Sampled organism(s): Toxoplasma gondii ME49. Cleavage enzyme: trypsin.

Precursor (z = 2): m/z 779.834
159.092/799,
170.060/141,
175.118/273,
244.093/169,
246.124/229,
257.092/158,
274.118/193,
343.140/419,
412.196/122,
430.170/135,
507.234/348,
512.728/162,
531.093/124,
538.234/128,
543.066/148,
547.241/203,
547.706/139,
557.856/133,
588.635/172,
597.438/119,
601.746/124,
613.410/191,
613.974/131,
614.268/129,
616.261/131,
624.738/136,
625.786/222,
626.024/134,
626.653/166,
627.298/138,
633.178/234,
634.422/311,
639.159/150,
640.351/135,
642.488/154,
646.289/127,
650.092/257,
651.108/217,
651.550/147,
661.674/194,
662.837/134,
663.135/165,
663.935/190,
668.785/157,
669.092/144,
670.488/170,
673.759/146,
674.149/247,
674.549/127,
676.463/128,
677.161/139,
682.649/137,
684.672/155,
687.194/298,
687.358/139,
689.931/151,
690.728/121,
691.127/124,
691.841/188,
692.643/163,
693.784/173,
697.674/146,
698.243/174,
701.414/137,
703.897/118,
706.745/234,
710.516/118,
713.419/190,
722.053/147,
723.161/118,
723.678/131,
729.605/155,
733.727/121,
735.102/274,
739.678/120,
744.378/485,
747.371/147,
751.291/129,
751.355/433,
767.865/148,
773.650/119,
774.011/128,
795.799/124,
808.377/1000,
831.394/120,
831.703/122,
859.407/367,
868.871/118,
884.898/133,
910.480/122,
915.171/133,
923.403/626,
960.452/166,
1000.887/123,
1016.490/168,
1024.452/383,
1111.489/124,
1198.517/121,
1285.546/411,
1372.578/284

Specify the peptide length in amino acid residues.
Residue count: 14.

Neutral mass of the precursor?
Subtract 1.00728 from the m/z and multiply the result by 2: 1557.653 Da.

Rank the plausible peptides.
1) WSSSSTN[+0.9840]GPFGM[+15.9949]QR | secure, 99%

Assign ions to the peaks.
175.118 → y1
507.234 → y4
751.355 → y6
808.377 → y7
923.403 → y8
1024.452 → y9
512.728 → y9 2+
1111.489 → y10
1198.517 → y11
1285.546 → y12
1372.578 → y13
274.118 → b2
751.291 → b7
687.358 → y6-CH4SO
744.378 → y7-CH4SO
859.407 → y8-CH4SO
960.452 → y9-CH4SO
547.241 → y10-H2O 2+
343.140 → b3-H2O
430.170 → b4-H2O
246.124 → a2
159.092 → imm(W)

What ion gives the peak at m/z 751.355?
At m/z 751.355: y6, corresponding to the last 6 residues (PFGMQR), charge 1+.

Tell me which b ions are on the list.
b2 and b7.

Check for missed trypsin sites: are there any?
There are none.